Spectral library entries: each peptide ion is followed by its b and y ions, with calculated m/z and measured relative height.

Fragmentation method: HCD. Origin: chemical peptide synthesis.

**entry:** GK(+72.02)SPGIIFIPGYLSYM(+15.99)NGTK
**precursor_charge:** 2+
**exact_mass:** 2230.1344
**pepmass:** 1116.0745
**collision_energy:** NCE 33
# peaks
"1246.577","999" <y11>
"345.177","364" <b3>
"258.145","348" <b2>
"612.335","230" <b6>
"816.356","195" <y7>
"147.113","150" <y1>
"566.260","142" <y5>
"305.182","125" <y3>
$$$$

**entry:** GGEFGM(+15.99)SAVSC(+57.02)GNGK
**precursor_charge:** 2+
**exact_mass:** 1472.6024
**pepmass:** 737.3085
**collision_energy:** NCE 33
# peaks
"244.093","999" <b3>
"204.134","747" <y2>
"115.050","283" <b2>
"147.113","191" <y1>
"391.161","151" <b4>
"448.183","74" <b5>
"595.218","67" <b6>
$$$$

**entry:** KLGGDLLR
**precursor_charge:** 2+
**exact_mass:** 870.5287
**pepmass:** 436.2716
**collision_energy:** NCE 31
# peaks
"630.357","999" <y6>
"288.203","747" <y2>
"175.119","648" <y1>
"743.441","616" <y7>
"401.287","143" <y3>
"573.336","72" <y5>
"242.186","57" <b2>
"471.256","45" <b5>
"697.424","36" <b7>
"372.224","36" <y7++>
$$$$

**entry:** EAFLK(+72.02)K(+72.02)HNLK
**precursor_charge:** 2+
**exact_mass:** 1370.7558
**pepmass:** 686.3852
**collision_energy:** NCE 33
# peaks
"911.531","999" <y6>
"711.415","768" <y5>
"511.299","601" <y4>
"1024.615","548" <y7>
"201.087","521" <b2>
"586.345","420" <y8++>
"348.155","352" <b3>
"147.113","292" <y1>
"512.811","291" <y7++>
"374.240","283" <y3>
"456.269","250" <y6++>
"1171.683","245" <y8>
"260.197","146" <y2>
"621.864","95" <y9++>
"1112.573","63" <b8>
"1225.658","51" <b9>
"461.239","39" <b4>
"861.472","39" <b6>
"661.356","38" <b5>
"1242.720","19" <y9>
$$$$

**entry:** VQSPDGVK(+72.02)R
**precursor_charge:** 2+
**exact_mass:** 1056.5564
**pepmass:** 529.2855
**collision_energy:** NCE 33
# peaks
"830.437","999" <y7>
"743.405","593" <y6>
"228.134","371" <b2>
"531.325","310" <y4>
"372.206","204" <y6++>
"315.166","124" <b3>
"646.352","109" <y5>
"175.119","101" <y1>
"415.722","65" <y7++>
"375.235","44" <y2>
"958.495","30" <y8>
"474.303","18" <y3>
"883.452","4" <b8>
"323.680","4" <y5++>
"479.751","3" <y8++>
$$$$

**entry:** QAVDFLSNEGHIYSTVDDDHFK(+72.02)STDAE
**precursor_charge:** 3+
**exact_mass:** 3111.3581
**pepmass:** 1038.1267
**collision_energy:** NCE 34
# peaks
"200.103","999" <b2>
"148.060","940" <y1>
"299.171","675" <b3>
"219.098","451" <y2>
"1801.740","261" <y15>
"1006.448","241" <y8>
"1638.677","213" <y14>
"1351.528","195" <y11>
"1121.475","187" <y9>
"1220.015","174" <y21++>
"1176.499","171" <y20++>
"901.374","127" <y15++>
"1450.597","120" <y12>
"1236.501","115" <y10>
"722.320","97" <y6>
"1061.490","85" <b10>
"1551.645","79" <y13>
"1914.824","75" <y16>
"869.389","73" <y7>
"1339.604","69" <b23++>
"414.198","69" <b4>
"522.204","68" <y5>
"435.172","64" <y4>
"1026.445","60" <y17++>
"1198.549","59" <b11>
$$$$

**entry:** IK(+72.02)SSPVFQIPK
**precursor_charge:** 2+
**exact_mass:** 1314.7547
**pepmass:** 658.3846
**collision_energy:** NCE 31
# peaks
"1002.562","999" <y9>
"244.166","961" <y2>
"314.207","652" <b2>
"147.113","388" <y1>
"828.498","300" <y7>
"915.530","290" <y8>
"1202.678","281" <y10>
"632.377","246" <y5>
"357.250","216" <y3>
"585.332","205" <b10++>
"401.239","204" <b3>
"488.271","159" <b4>
"416.234","111" <b7++>
"485.308","98" <y4>
"959.520","84" <b8>
"601.843","52" <y10++>
"1072.604","51" <b9>
"414.753","24" <y7++>
$$$$

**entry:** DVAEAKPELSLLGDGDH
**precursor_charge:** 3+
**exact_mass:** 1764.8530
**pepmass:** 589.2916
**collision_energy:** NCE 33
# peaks
"500.174","999" <y5>
"156.077","532" <y1>
"1152.553","444" <y11>
"613.258","441" <y6>
"215.103","437" <b2>
"328.125","304" <y3>
"443.152","160" <y4>
"286.140","149" <b3>
"1040.526","131" <b10>
"813.374","129" <y8>
"776.386","121" <y15++>
"486.219","107" <b5>
"953.494","105" <b9>
"271.104","91" <y2>
"726.342","85" <y7>
"576.780","73" <y11++>
"415.182","59" <b4>
"640.828","59" <y12++>
"926.458","52" <y9>
$$$$

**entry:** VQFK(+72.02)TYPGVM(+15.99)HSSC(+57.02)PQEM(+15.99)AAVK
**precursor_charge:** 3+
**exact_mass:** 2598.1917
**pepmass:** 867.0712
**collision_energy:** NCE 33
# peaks
"228.134","999" <b2>
"375.203","191" <b3>
"889.445","189" <y8>
"147.113","129" <y1>
"246.181","123" <y2>
"388.255","112" <y4>
"317.218","91" <y3>
"535.291","79" <y5>
"1141.998","60" <b19++>
"575.319","35" <b4>
"664.333","33" <y6>
"792.392","21" <y7>
$$$$

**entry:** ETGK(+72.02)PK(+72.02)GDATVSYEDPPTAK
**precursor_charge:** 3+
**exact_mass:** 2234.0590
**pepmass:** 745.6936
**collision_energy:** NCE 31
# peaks
"513.303","999" <y5>
"1007.468","207" <y9>
"757.373","118" <y7>
"488.235","102" <b4>
"416.250","69" <y4>
"147.113","68" <y1>
"920.436","63" <y8>
"1028.490","57" <b9>
"628.330","57" <y6>
"1009.465","52" <b18++>
"1129.537","44" <b10>
"231.098","39" <b2>
"218.150","36" <y2>
"1106.536","36" <y10>
"785.404","35" <b6>
"658.322","26" <b12++>
"319.198","26" <y3>
"957.452","26" <b8>
"479.230","26" <b8++>
"842.425","20" <b7>
"874.423","19" <y16++>
"565.272","18" <b10++>
"257.155","17" <y5++>
"504.238","15" <y9++>
"974.481","12" <y17++>
"514.748","11" <b9++>
"393.206","10" <b6++>
"1450.670","10" <y14>
"585.288","8" <b5>
"1228.606","7" <b11>
"460.722","5" <y8++>
"725.838","3" <y14++>
"1278.621","3" <y12>
"1650.786","3" <y15>
"208.629","3" <y4++>
"379.190","2" <y7++>
"1207.584","2" <y11>
"804.375","2" <b14++>
"910.415","1" <b16++>
"1315.638","1" <b12>
$$$$